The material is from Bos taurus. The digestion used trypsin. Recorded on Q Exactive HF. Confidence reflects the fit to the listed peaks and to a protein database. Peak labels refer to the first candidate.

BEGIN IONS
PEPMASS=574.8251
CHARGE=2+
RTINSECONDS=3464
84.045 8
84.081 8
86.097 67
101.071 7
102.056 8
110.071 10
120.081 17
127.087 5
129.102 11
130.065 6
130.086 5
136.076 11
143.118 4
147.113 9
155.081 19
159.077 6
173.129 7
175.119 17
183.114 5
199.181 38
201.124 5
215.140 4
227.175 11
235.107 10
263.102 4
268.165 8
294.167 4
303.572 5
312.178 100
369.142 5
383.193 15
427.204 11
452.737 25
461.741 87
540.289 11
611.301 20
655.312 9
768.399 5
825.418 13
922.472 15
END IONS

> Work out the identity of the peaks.
175.119 y1, 312.178 y2, 427.204 y3, 540.289 y4, 655.312 y5, 768.399 y6, 825.418 y7, 922.472 y8, 461.741 y8^2+, 227.175 b2, 294.167 y2-18, 452.737 y8-18^2+, 199.181 a2, 127.087 int. PG-28, 155.081 int. PG, 268.165 int. LPG, 383.193 int. PGLD, 611.301 int. PGLDLN(+0.98), 86.097 imm L/I, 110.071 imm H

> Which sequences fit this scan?
LLPGLDLN(+0.98)HR
Chance of being right: 0.99

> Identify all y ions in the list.
y1, y2, y3, y4, y5, y6, y7 and y8.

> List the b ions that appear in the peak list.
b2.